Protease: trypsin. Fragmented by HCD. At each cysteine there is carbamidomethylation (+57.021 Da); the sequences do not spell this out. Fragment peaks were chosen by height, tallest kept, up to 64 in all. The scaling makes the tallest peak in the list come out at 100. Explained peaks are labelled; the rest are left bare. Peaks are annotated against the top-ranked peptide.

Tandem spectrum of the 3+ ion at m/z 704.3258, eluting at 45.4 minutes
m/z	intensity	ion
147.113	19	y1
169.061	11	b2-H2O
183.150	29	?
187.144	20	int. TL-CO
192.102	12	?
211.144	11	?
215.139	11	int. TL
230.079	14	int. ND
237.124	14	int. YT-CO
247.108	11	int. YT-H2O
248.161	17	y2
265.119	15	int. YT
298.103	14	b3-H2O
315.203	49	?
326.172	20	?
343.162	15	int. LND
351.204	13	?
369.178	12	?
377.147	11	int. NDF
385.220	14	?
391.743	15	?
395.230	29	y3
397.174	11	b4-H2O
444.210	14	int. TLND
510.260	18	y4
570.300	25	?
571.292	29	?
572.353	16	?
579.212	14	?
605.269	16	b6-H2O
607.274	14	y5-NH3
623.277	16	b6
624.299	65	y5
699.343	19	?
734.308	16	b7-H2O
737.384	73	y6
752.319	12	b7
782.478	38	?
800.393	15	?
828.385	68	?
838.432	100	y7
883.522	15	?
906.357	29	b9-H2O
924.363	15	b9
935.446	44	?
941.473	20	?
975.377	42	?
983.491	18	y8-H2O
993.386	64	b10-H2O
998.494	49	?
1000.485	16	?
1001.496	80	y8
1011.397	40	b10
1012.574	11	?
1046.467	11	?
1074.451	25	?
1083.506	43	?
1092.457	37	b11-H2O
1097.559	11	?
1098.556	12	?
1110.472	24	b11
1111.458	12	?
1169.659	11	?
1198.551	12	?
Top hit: EGEVAHEGDSVYTLNDFTK
Confidence: 99%
Competing matches: none found
Elemental formula: C91H135N23O35 | Monoisotopic mass: 2109.9491 Da | Mass error: +3.1 ppm | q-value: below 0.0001 | Observed mass: 2109.956 Da
Another precursor seems to contribute: RLDGEQEIGVETPIGTVPAK (3+, m/z 703.71): y3 315.20, b3 385.22, b6 699.34, y8 782.48, b7 828.39, y9 883.52, b8 941.47, b9 998.49, y10 1012.57, b10 1097.56